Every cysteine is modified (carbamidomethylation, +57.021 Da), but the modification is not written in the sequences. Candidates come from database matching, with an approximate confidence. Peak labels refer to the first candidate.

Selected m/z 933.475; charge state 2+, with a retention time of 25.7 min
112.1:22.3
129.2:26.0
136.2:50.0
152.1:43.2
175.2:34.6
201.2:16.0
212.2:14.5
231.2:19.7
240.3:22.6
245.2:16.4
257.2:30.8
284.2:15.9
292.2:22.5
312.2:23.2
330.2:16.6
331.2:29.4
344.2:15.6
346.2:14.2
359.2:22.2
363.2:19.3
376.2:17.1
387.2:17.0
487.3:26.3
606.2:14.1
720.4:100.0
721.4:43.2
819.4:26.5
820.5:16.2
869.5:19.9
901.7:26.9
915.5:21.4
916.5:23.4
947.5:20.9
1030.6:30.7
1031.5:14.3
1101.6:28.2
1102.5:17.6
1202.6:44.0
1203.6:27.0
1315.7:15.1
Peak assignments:
136.2 → Imm-Y
175.2 → y1
231.2 → b2
331.2 → y3 or a3
359.2 → b3
487.3 → b4
606.2 → y5-NH3
720.4 → y6
721.4 → y6 isotope
819.4 → y7
820.5 → y7 isotope
947.5 → y8
1030.6 → b9-NH3
1031.5 → b9-NH3 isotope
Leading candidate: TEQQLTAM(ox)KVPYEVGR
Probability correct: 99%
Calculated monoisotopic mass: 1864.9353 Da | Share of listed intensity explained: 44% | Species: Escherichia coli | Observed mass: 1864.935 Da

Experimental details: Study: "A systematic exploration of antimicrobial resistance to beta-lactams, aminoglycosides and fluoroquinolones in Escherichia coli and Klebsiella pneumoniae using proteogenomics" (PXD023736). Species of origin: Escherichia coli. Cleavage enzyme: trypsin. Fragmentation was carried out by HCD, with Orbitrap Fusion Lumos as the instrument. Low-resolution MS/MS; allow 0.5 m/z on fragment masses.